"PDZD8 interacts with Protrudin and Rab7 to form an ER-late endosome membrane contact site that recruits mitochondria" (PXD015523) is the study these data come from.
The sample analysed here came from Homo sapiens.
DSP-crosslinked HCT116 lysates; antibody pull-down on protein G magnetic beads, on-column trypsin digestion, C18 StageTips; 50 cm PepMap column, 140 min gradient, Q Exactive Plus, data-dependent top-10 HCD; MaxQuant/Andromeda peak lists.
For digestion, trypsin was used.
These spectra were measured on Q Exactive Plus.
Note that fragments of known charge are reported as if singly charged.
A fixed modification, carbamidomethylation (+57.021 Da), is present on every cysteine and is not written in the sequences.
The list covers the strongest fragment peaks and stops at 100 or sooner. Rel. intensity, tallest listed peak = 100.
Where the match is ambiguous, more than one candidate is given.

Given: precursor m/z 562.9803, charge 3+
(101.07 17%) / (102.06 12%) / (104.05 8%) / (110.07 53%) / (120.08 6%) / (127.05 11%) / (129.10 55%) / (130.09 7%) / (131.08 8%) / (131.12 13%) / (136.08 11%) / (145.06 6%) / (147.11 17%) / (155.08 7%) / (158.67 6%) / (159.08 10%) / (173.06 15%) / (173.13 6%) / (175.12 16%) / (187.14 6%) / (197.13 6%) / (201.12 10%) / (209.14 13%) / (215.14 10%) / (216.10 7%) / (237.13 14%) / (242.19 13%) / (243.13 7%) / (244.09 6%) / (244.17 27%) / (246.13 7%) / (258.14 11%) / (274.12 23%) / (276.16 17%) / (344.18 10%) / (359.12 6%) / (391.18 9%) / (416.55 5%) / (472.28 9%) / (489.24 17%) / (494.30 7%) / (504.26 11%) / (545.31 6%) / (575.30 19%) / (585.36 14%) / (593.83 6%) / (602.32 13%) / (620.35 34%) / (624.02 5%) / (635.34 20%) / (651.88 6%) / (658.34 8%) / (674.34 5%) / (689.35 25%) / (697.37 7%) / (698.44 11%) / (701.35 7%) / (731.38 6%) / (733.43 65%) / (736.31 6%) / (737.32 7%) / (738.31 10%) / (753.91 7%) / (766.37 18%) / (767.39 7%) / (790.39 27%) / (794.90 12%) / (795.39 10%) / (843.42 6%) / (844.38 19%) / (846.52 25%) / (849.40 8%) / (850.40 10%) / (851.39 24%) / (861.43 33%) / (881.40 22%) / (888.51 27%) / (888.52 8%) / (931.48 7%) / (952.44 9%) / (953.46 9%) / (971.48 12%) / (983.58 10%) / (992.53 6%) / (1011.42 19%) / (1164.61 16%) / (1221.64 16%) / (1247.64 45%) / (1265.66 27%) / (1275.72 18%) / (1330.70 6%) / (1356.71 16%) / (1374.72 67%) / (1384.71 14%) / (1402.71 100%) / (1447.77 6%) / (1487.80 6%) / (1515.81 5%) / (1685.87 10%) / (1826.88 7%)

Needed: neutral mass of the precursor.
1685.919 Da, the result of (m/z minus 1.00728) times 3.

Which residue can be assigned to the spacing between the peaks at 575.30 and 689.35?
Observed difference: 114.05. Matching residue: asparagine (N). Residue mass: 114.04.

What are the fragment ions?
147.11,y1
276.16,y2
391.18,y3
504.26,y4
575.30,y5
689.35,y6
790.39,y7
861.43,y8
242.19,b2
585.36,b5
698.44,b6
129.10,y1-H2O
130.09,y1-NH3
258.14,y2-H2O
843.42,y8-H2O
971.48,y9-H2O
101.07,imm Q
102.06,imm E

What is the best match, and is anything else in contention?
LKTIEIQATNALDEK 99%

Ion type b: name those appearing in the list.
b2, b5 and b6.

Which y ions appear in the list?
y1, y2, y3, y4, y5, y6, y7 and y8.